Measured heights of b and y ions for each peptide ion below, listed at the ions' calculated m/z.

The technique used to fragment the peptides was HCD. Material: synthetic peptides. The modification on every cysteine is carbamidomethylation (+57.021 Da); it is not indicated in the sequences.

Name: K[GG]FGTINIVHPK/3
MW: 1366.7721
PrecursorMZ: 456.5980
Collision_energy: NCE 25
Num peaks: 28
147.113 50 y1
191.116 20 y3++
240.650 40 y4++
244.166 490 y2
274.645 10 b4++
297.192 90 y5++
331.187 10 b5++
354.214 190 y6++
381.224 290 y3
388.208 70 b6++
390.214 100 b2
410.756 50 y7++
444.751 30 b7++
447.235 100 b3
480.293 999 y4
489.790 80 y9++
548.283 879 b4
562.814 60 b9++
563.324 70 y10++
593.377 539 y5
661.367 460 b5
707.420 799 y6
775.410 579 b6
820.504 50 y7
888.494 70 b7
978.573 20 y9
987.562 50 b8
1125.641 10 y10

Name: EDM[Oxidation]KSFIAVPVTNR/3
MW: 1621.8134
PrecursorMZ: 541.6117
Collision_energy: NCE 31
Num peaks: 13
175.119 60 y1
293.669 330 y5++
343.203 10 y6++
390.210 140 y3
469.718 20 b8++
489.278 110 y4
586.331 999 y5
685.399 40 y6
754.308 30 b6
756.436 60 y7
867.392 20 b7
938.429 80 b8
1037.497 10 b9

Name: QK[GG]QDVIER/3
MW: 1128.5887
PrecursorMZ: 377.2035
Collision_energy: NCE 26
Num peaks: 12
175.119 210 y1
209.126 80 y3++
304.162 400 y2
307.648 20 b4++
371.204 60 b2
417.246 999 y3
499.262 60 b3
516.314 110 y4
614.289 50 b4
631.341 90 y5
713.358 30 b5
759.400 50 y6

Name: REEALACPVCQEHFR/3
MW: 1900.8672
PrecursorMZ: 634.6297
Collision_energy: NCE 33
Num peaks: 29
175.119 120 y1
230.127 40 y3++
286.151 20 b2
300.161 50 b5++
322.187 160 y2
335.680 140 b6++
415.194 60 b3
415.695 60 b7++
438.693 140 y6++
459.246 210 y3
464.221 30 b8++
486.231 260 b4
488.227 40 y7++
536.753 300 y8++
588.289 160 y4
599.315 559 b5
616.769 60 y9++
670.352 999 b6
716.347 230 y5
790.851 10 b13++
830.383 719 b7
876.378 829 y6
927.435 30 b8
975.447 160 y7
1026.504 70 b9
1072.499 509 y8
1232.530 30 y9
1303.567 10 y10
1443.635 10 b12

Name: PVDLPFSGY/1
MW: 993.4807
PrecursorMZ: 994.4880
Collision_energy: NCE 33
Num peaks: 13
182.081 70 y1
197.128 90 b2
239.103 40 y2
312.155 939 b3
326.135 100 y3
425.239 300 b4
473.203 60 y4
522.292 70 b5
570.256 999 y5
669.361 60 b6
683.340 80 y6
756.393 40 b7
813.414 20 b8

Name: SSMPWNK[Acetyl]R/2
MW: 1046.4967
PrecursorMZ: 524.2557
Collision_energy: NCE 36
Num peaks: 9
175.071 70 b2
175.119 70 y1
345.224 40 y2
371.703 529 y5++
437.224 10 y6++
459.267 210 y3
645.347 390 y4
742.399 999 y5
873.440 70 y6

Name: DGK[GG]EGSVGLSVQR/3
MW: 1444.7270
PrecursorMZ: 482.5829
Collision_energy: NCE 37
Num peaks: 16
173.056 20 b2
175.119 190 y1
201.627 10 y3++
303.178 220 y2
402.246 220 y3
415.194 90 b3
489.278 999 y4
544.236 50 b4
601.258 30 b5
602.362 190 y5
659.383 819 y6
688.290 80 b6
758.452 50 y7
844.380 30 b8
902.505 20 y9
1031.548 20 y10

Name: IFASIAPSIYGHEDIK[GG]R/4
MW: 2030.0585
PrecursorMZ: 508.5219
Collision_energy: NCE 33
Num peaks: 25
175.119 100 y1
261.160 270 b2
332.197 140 b3
417.257 80 y2
419.229 220 b4
456.238 300 y6++
476.913 589 y11+++
484.749 310 y7++
530.341 170 y3
532.313 100 b5
566.281 739 y8++
603.350 40 b6
622.823 420 y9++
645.368 270 y4
666.339 879 y10++
714.865 999 y11++
750.384 180 y12++
774.410 380 y5
806.926 20 y13++
850.442 50 y14++
911.469 170 y6
968.491 380 y7
1131.554 280 y8
1244.638 20 y9
1331.670 20 y10

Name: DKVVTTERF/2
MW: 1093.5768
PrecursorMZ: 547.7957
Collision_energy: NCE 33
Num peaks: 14
166.086 100 y1
244.129 639 b2
322.187 70 y2
343.198 569 b3
426.235 10 y7++
442.266 110 b4
451.230 40 y3
465.256 30 b8++
490.282 110 y8++
543.314 10 b5
552.278 130 y4
653.325 559 y5
752.394 999 y6
851.462 609 y7

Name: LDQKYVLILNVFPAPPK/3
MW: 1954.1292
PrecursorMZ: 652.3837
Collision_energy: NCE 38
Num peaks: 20
147.113 60 y1
229.118 40 b2
244.166 200 y2
255.158 30 y5++
341.218 999 y3
357.177 40 b3
374.205 20 b6++
412.255 60 y4
485.272 30 b4
487.289 20 b8++
509.308 220 y5
648.335 60 b5
656.377 160 y6
747.404 120 b6
755.445 50 y7
860.488 210 b7
869.488 90 y8
973.572 110 b8
982.572 40 y9
1086.656 20 b9

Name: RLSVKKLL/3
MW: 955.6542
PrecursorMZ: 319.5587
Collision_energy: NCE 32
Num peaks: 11
132.102 400 y1
245.186 80 y2
270.192 470 b2
356.745 190 b6++
357.224 999 b3
373.281 160 y3
413.287 130 b7++
456.293 270 b4
501.376 140 y4
584.388 669 b5
712.483 90 b6

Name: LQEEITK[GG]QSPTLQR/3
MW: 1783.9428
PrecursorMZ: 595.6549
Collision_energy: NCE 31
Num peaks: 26
175.119 110 y1
242.150 460 b2
303.178 110 y2
307.685 200 y5++
351.201 40 y6++
371.193 150 b3
415.230 20 y7++
416.262 80 y3
478.756 20 b7++
500.235 130 b4
517.309 120 y4
536.299 130 y8++
586.823 250 y9++
613.319 50 b5
614.362 999 y5
643.365 90 y10++
701.394 719 y6
707.886 30 y11++
714.367 50 b6
772.407 140 y12++
829.453 430 y7
836.437 10 y13++
956.505 20 b7
1071.591 80 y8
1172.638 90 y9
1285.722 20 y10

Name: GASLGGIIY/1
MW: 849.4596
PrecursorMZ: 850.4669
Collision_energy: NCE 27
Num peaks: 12
216.098 100 b3
295.165 337 y2
329.182 87 b4
386.203 112 b5
408.249 25 y3
443.225 500 b6
465.271 25 y4
522.292 37 y5
556.309 999 b7
635.376 62 y6
669.393 325 b8
722.408 37 y7

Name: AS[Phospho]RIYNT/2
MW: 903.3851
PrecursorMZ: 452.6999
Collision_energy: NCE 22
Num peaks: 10
120.066 999 y1
234.108 609 y2
393.171 599 b6++
397.172 150 y3
508.228 270 b4
510.256 20 y4
666.357 30 y5
671.291 390 b5
785.334 529 b6
833.355 40 y6